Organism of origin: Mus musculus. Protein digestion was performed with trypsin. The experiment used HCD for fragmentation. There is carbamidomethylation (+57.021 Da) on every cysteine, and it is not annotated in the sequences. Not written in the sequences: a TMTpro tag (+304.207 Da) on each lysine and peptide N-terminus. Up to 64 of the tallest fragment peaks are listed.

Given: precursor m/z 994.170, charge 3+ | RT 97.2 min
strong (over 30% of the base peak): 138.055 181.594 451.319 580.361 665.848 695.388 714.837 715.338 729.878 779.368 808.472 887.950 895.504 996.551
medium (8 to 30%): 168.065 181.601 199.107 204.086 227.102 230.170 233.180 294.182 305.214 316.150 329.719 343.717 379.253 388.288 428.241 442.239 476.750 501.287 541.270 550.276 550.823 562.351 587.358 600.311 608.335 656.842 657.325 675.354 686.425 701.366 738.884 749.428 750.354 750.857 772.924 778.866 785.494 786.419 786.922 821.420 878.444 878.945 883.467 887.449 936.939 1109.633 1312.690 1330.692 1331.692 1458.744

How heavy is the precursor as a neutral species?
2979.488 Da; that is (m/z − 1.00728) times 3.

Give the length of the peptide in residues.
Number of residues: 22.

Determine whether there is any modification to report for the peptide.
Yes, report phosphorylation on S3.

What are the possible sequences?
RGS(ph)VVSEVDDAGISDLTSLDEK
Estimated probability: 0.99
Could also be: nothing close

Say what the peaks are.
451.319: y1, 580.361: y2, 695.388: y3, 808.472: y4, 895.504: y5, 996.551: y6, 1109.633: y7, 883.467: b5, 442.239: b5++, 550.276: b7++, 657.325: b9++, 714.837: b10++, 750.354: b11++, 778.866: b12++, 562.351: y2-H2O, 587.358: b3-H3PO4, 294.182: b3-H3PO4++, 686.425: b4-H3PO4, 343.717: b4-H3PO4++, 785.494: b5-H3PO4, 476.750: b6-H2O++, 501.287: b7-H3PO4++, 541.270: b7-H2O++, 550.823: b8-H3PO4++, 608.335: b9-H3PO4++, 1330.692: b10-H3PO4, 665.848: b10-H3PO4++, 701.366: b11-H3PO4++, 1458.744: b12-H3PO4, 729.878: b12-H3PO4++, 786.419: b13-H3PO4++, 887.449: b15-H3PO4++, 316.150: internal VSE, 305.214: whole tag, 715.338: b10++ isotope, 750.857: b11++ isotope, 779.368: b12++ isotope, 786.922: b13-H3PO4++ isotope, 1331.692: b10-H3PO4 isotope